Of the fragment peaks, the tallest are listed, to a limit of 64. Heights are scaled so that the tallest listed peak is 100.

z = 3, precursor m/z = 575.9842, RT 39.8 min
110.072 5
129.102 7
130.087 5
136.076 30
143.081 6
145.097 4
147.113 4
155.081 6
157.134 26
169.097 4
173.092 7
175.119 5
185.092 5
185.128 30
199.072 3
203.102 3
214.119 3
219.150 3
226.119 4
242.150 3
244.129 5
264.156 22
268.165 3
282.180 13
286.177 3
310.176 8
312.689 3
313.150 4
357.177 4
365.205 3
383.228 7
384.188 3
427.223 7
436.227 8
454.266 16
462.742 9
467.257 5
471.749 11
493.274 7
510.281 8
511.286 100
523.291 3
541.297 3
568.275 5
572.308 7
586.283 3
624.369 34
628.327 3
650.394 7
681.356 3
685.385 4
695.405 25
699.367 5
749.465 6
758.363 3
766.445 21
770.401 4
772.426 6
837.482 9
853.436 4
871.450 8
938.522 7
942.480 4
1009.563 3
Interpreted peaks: 282.180 y2; 383.228 y3; 454.266 y4; 511.286 y5; 624.369 y6; 312.689 y6^2+; 695.405 y7; 766.445 y8; 837.482 y9; 938.522 y10; 1009.563 y11; 185.128 b2; 286.177 b3; 493.274 y5-H2O; 268.165 b3-H2O; 541.297 b6-H2O; 628.327 b7-H2O; 699.367 b8-H2O; 770.401 b9-H2O; 871.450 b10-H2O; 157.134 a2; 143.081 AA internal; 145.097 AT-CO internal; 155.081 AT-H2O internal; 173.092 AT internal; 185.092 TT-H2O internal; 203.102 TT internal; 214.119 AAA internal; 226.119 AAT-H2O internal; 242.150 AIG internal; 244.129 AAT internal
Top candidate: IATTTASAATAAAIGATPR[+10.0083]
Chance of being right: 99%
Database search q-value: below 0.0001
Protein match: Nuclear mitotic apparatus protein 1 (NUMA1, Q14980)
Organism: Homo sapiens

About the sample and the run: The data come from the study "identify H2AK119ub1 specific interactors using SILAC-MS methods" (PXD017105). The sample comes from Homo sapiens. Conditions of this sample: strain: HEK293T; material: nuclear extract pull-down; extract: mononucleosome pull-down, in-gel digest; bait: H2AK119ub1 mononucleosome and unmodified H2A mononucleosome mixed. Enzyme: trypsin. The fragmentation method was HCD, and the measurements were made on Q Exactive.